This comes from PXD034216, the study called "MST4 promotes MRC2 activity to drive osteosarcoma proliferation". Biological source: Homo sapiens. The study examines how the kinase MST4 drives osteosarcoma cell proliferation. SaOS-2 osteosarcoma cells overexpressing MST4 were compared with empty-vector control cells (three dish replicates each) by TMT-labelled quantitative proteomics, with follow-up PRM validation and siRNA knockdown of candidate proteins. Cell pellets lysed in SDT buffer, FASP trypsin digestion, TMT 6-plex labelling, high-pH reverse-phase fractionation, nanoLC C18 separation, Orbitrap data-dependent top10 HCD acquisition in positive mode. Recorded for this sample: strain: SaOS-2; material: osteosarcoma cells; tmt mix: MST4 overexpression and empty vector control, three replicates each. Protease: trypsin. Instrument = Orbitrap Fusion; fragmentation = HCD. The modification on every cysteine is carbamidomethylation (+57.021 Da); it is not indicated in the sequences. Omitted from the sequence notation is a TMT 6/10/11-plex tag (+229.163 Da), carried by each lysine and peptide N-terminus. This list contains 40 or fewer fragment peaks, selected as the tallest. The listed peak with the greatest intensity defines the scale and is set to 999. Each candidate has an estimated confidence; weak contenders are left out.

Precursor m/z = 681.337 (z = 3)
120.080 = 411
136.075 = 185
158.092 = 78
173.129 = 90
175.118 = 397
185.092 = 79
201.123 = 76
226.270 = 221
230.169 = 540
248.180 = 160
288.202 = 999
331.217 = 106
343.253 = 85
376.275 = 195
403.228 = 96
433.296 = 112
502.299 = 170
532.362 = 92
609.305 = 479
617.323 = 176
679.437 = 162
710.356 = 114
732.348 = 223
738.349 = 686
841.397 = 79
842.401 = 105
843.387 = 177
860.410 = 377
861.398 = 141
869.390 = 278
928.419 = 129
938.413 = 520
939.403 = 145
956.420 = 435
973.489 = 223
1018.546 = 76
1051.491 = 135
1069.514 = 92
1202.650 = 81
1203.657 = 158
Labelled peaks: 136.075 Imm-Y; 158.092 y1-NH3; 173.129 int SL-CO; 175.118 y1; 201.123 int SL; 230.169 intact tag; 288.202 y2; 331.217 b1; 403.228 y3; 502.299 y4; 609.305 b3; 617.323 y5; 710.356 a4; 732.348 y6; 738.349 b4; 841.397 a5; 842.401 y7-H2O; 843.387 y7-NH3; 860.410 y7; 869.390 b5; 938.413 b6-H2O; 956.420 b6; 973.489 y8; 1051.491 b7-H2O; 1069.514 b7
Ranking:
1) TYDEMSLIQDDVDLR [very strong, 99%]
PTMs: only the fixed ones; Molecular formula: C84[13C]4H141N20[15N]O32S; Cleavages seen: 13 of 14; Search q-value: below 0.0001; Protein match: Transmembrane prolyl 4-hydroxylase (P4HTM, Q9NXG6); Location: 384-398; Observed mass: 2040.989 Da